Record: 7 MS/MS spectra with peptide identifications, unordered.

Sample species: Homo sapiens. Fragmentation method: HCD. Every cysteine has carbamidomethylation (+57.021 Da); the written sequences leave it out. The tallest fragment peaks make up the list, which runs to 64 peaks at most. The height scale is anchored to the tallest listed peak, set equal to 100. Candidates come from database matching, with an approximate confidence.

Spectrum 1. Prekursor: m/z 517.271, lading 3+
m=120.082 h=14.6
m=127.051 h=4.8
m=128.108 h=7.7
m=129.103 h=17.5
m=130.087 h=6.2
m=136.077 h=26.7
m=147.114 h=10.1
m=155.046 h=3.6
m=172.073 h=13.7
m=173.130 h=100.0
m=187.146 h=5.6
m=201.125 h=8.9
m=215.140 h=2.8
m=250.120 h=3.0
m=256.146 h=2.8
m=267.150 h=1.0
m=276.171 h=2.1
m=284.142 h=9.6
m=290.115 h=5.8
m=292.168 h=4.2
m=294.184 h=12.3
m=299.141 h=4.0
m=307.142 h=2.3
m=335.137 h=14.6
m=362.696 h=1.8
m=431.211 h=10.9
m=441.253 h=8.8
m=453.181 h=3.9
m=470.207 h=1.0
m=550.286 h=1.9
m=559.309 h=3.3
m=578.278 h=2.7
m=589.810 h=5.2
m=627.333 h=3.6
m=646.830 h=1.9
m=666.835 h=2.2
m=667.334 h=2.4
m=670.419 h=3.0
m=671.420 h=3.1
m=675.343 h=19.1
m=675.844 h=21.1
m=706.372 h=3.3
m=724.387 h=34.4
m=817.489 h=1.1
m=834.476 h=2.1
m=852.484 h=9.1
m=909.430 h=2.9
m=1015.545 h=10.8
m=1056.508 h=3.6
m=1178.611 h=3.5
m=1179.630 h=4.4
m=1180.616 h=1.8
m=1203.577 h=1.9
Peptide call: SIGNYYKPWFFK
Probability: 0.99
Matched peaks: {"147.114": "y(1)+", "294.184": "y(2)+", "441.253": "y(3)+", "627.333": "y(4)+", "724.387": "y(5)+", "362.696": "y(5)++", "852.484": "y(6)+", "1015.545": "y(7)+", "1178.611": "y(8)+", "589.810": "y(8)++", "646.830": "y(9)++", "675.343": "y(10)++", "201.125": "b(2)+", "129.103": "y(1)-H2O+", "130.087": "y(1)-NH3+", "276.171": "y(2)-H2O+", "666.835": "y(10)-NH3++", "173.130": "a(2)+", "172.073": "GN internal", "256.146": "PW-CO internal", "284.142": "PW internal", "292.168": "YK internal", "335.137": "GNY internal", "431.211": "PWF internal", "559.309": "KPWF internal", "578.278": "PWFF internal", "120.082": "immonium F", "136.077": "immonium Y", "667.334": "y(10)-NH3++ 13C", "675.844": "y(10)++ 13C"}

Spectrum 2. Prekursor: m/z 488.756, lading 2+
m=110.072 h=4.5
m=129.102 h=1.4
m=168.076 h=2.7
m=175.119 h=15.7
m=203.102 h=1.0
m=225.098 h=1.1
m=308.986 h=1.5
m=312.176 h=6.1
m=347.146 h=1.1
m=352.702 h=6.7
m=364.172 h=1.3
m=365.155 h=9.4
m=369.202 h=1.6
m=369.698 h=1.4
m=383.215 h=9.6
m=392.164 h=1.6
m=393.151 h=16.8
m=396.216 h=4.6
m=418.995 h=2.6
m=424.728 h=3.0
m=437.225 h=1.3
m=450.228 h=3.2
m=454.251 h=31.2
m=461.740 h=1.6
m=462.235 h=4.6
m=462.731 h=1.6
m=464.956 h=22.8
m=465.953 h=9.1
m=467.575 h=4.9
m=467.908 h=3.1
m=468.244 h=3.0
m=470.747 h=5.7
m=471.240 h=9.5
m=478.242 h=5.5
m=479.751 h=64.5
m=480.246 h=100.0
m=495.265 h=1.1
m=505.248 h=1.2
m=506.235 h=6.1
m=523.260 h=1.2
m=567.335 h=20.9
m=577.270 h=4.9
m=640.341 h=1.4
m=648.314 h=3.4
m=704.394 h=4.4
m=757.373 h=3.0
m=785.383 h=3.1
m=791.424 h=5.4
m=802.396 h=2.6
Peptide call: QGSHLAAHR
Probability: 0.99
Matched peaks: {"175.119": "y(1)+", "312.176": "y(2)+", "383.215": "y(3)+", "454.251": "y(4)+", "567.335": "y(5)+", "704.394": "y(6)+", "352.702": "y(6)++", "791.424": "y(7)+", "396.216": "y(7)++", "424.728": "y(8)++", "523.260": "b(5)+", "802.396": "b(8)+", "437.225": "y(4)-NH3+", "168.076": "b(2)-H2O+", "392.164": "b(4)-H2O+", "393.151": "b(4)-NH3+", "505.248": "b(5)-H2O+", "506.235": "b(5)-NH3+", "577.270": "b(6)-NH3+", "648.314": "b(7)-NH3+", "495.265": "a(5)+", "479.751": "p-H2O++", "480.246": "p-NH3++", "225.098": "SH internal", "110.072": "immonium H"}

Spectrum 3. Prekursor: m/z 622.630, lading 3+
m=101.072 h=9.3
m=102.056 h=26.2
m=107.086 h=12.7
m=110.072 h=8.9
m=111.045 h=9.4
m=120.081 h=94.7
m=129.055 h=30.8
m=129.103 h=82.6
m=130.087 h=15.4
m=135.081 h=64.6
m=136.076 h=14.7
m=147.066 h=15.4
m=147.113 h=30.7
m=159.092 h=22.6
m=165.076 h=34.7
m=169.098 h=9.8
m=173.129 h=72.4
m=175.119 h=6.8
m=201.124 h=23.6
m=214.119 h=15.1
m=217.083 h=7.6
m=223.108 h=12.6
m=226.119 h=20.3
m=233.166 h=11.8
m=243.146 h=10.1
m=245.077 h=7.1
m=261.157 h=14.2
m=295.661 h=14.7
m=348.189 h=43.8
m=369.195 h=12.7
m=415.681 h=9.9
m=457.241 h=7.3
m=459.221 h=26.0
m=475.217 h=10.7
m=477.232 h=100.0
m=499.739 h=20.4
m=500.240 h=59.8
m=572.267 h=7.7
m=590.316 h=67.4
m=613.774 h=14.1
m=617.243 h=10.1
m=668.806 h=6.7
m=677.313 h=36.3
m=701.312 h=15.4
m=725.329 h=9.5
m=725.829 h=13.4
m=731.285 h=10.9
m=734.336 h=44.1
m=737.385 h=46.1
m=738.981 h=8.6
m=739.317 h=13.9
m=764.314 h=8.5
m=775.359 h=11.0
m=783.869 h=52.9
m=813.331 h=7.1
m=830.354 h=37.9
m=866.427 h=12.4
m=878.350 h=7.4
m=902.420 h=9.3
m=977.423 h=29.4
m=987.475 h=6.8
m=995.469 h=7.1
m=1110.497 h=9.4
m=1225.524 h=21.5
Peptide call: (ac)-EKVNKDDEEFIESNK
Probability: 0.99
Matched peaks: {"147.113": "y(1)+", "261.157": "y(2)+", "348.189": "y(3)+", "477.232": "y(4)+", "590.316": "y(5)+", "295.661": "y(5)++", "737.385": "y(6)+", "369.195": "y(6)++", "866.427": "y(7)+", "995.469": "y(8)+", "1110.497": "y(9)+", "1225.524": "y(10)+", "677.313": "y(11)++", "734.336": "y(12)++", "783.869": "y(13)++", "129.103": "y(1)-H2O+", "130.087": "y(1)-NH3+", "243.146": "y(2)-H2O+", "459.221": "y(4)-H2O+", "668.806": "y(11)-NH3++", "725.329": "y(12)-H2O++", "725.829": "y(12)-NH3++", "775.359": "y(13)-NH3++", "214.119": "VN internal", "217.083": "ES internal", "245.077": "DE internal", "457.241": "VNKD internal", "102.056": "immonium E", "120.081": "immonium F"}

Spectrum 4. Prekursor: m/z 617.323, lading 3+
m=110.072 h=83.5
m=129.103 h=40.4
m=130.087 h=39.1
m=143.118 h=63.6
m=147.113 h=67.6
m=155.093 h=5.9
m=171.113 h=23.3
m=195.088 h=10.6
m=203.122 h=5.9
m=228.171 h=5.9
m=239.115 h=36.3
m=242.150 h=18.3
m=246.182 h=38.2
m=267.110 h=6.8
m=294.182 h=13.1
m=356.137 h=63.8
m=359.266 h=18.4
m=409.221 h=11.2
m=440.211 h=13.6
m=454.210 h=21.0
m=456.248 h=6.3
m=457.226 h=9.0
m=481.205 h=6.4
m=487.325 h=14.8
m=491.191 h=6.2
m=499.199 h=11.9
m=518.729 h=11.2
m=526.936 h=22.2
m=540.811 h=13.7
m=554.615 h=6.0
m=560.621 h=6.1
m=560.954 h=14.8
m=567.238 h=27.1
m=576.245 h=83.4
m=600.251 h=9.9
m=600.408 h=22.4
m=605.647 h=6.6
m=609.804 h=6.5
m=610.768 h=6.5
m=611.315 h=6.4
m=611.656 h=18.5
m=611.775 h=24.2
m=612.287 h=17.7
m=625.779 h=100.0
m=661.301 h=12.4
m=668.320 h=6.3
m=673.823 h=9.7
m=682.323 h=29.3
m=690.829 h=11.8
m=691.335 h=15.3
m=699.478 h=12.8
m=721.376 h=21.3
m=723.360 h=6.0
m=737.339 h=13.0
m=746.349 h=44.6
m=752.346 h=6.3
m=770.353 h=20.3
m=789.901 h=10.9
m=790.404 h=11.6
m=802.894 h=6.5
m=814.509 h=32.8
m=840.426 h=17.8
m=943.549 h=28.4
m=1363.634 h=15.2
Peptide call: GLTHTMEHEDVIQIVK
Probability: 0.99
Matched peaks: {"147.113": "y(1)+", "246.182": "y(2)+", "359.266": "y(3)+", "487.325": "y(4)+", "600.408": "y(5)+", "699.478": "y(6)+", "814.509": "y(7)+", "943.549": "y(8)+", "540.811": "y(9)++", "721.376": "y(12)++", "789.901": "y(13)++", "526.936": "y(13)+++", "840.426": "y(14)++", "560.621": "y(14)+++", "171.113": "b(2)+", "409.221": "b(4)+", "770.353": "b(7)+", "454.210": "b(8)++", "518.729": "b(9)++", "576.245": "b(10)++", "625.779": "b(11)++", "1363.634": "b(12)+", "682.323": "b(12)++", "746.349": "b(13)++", "802.894": "b(14)++", "129.103": "y(1)-H2O+", "130.087": "y(1)-NH3+", "228.171": "y(2)-H2O+", "752.346": "b(7)-H2O+", "567.238": "b(10)-H2O++", "737.339": "b(13)-H2O++", "143.118": "a(2)+", "611.315": "p-H2O+++", "239.115": "TH internal", "242.150": "IQ internal", "267.110": "EH internal", "456.248": "DVIQ internal", "481.205": "HEDV internal", "499.199": "HTME internal", "110.072": "immonium H", "790.404": "y(13)++ 13C"}

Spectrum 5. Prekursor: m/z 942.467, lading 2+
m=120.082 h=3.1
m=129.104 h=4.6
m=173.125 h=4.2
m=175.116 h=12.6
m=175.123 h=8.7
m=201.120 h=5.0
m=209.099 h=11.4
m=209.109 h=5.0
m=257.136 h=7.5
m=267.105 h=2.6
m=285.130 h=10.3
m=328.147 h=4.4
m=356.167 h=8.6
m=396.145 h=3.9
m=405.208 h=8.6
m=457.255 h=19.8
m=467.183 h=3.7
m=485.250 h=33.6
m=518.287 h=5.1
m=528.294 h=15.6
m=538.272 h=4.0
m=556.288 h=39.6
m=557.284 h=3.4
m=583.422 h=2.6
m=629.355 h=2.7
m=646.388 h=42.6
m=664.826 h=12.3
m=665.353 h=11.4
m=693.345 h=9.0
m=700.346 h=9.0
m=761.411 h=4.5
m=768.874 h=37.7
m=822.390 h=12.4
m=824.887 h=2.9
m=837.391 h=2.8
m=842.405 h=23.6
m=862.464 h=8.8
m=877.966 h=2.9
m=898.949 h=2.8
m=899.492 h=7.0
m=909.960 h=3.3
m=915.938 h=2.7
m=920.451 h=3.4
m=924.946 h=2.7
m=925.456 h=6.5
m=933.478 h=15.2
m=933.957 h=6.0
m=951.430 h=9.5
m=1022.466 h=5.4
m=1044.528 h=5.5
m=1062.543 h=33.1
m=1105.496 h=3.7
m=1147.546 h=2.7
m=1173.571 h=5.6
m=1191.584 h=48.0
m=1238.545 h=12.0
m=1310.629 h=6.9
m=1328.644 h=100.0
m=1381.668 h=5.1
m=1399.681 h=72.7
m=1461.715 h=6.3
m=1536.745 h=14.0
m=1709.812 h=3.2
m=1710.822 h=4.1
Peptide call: SLFHAHEEATDKITER
Probability: 0.99
Matched peaks: {"405.208": "y(3)+", "518.287": "y(4)+", "646.388": "y(5)+", "761.411": "y(6)+", "862.464": "y(7)+", "1062.543": "y(9)+", "1191.584": "y(10)+", "1328.644": "y(11)+", "664.826": "y(11)++", "1399.681": "y(12)+", "700.346": "y(12)++", "1536.745": "y(13)+", "768.874": "y(13)++", "842.405": "y(14)++", "898.949": "y(15)++", "485.250": "b(4)+", "556.288": "b(5)+", "693.345": "b(6)+", "822.390": "b(7)+", "951.430": "b(8)+", "1022.466": "b(9)+", "1238.545": "b(11)+", "1709.812": "b(15)+", "629.355": "y(5)-NH3+", "1044.528": "y(9)-H2O+", "1173.571": "y(10)-H2O+", "1310.629": "y(11)-H2O+", "1381.668": "y(12)-H2O+", "538.272": "b(5)-H2O+", "1105.496": "b(10)-H2O+", "1461.715": "b(13)-H2O+", "457.255": "a(4)+", "528.294": "a(5)+", "665.353": "a(6)+", "933.957": "p-NH3++", "120.082": "immonium F", "1710.822": "b(15)+ 13C"}

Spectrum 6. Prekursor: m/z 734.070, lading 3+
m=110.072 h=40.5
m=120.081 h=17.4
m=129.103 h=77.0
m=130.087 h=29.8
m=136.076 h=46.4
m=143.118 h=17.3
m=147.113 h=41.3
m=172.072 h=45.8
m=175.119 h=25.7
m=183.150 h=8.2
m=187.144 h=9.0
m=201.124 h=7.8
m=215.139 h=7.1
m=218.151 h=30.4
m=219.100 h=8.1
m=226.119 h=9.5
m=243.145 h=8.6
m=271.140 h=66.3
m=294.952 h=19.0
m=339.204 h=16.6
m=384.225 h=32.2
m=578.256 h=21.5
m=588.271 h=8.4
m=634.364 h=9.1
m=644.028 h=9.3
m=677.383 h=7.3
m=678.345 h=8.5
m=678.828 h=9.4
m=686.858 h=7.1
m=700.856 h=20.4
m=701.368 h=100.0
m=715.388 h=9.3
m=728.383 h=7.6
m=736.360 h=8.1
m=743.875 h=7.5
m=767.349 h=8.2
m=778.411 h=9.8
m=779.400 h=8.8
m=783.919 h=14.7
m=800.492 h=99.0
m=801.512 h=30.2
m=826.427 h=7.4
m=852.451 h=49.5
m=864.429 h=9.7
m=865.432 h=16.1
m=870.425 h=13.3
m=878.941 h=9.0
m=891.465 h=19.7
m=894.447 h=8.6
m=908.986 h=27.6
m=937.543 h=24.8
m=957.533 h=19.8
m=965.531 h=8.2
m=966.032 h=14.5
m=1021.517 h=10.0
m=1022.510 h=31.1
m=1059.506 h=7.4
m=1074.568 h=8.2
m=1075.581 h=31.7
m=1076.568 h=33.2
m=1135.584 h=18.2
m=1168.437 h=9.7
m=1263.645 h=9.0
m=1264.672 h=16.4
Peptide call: GNVLLHEMQIQHPTASLIAK
Probability: 0.99
Matched peaks: {"147.113": "y(1)+", "218.151": "y(2)+", "800.492": "y(8)+", "937.543": "y(9)+", "783.919": "y(14)++", "852.451": "y(15)++", "908.986": "y(16)++", "965.531": "y(17)++", "644.028": "y(17)+++", "172.072": "b(2)+", "271.140": "b(3)+", "384.225": "b(4)+", "634.364": "b(6)+", "894.447": "b(8)+", "1022.510": "b(9)+", "1135.584": "b(10)+", "1263.645": "b(11)+", "700.856": "b(12)++", "878.941": "b(16)++", "129.103": "y(1)-H2O+", "130.087": "y(1)-NH3+", "201.124": "y(2)-NH3+", "826.427": "b(15)-H2O++", "870.425": "b(16)-NH3++", "243.145": "a(3)+", "728.383": "p-NH3+++", "110.072": "immonium H", "966.032": "y(17)++ 13C"}

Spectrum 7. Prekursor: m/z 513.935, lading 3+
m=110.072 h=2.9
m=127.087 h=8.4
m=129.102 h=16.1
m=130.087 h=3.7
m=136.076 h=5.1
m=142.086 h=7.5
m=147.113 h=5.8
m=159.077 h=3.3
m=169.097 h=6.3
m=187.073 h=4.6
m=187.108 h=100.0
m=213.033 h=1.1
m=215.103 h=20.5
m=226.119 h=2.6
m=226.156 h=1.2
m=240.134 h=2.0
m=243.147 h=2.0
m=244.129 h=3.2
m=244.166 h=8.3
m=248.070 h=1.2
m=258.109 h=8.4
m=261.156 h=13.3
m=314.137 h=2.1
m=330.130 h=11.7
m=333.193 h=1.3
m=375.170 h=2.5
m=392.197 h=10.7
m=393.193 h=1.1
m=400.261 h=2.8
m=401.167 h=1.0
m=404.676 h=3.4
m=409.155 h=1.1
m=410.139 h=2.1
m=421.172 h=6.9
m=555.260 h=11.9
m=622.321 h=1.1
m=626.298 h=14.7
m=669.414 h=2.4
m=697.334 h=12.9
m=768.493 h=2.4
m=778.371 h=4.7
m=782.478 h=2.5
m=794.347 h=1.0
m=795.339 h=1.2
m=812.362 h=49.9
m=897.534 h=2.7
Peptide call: (carb)-TLKKDVDAAYMNK
Probability: 0.99
Matched peaks: {"147.113": "y(1)+", "261.156": "y(2)+", "392.197": "y(3)+", "555.260": "y(4)+", "626.298": "y(5)+", "697.334": "y(6)+", "812.362": "y(7)+", "129.102": "y(1)-H2O+", "130.087": "y(1)-NH3+", "243.147": "y(2)-H2O+", "244.129": "y(2)-NH3+", "375.170": "y(3)-NH3+", "794.347": "y(7)-H2O+", "795.339": "y(7)-NH3+", "240.134": "b(2)-H2O+", "258.109": "DAA internal", "330.130": "DVD internal", "401.167": "DVDA internal", "409.155": "YMN internal", "421.172": "DAAY internal", "136.076": "immonium Y"}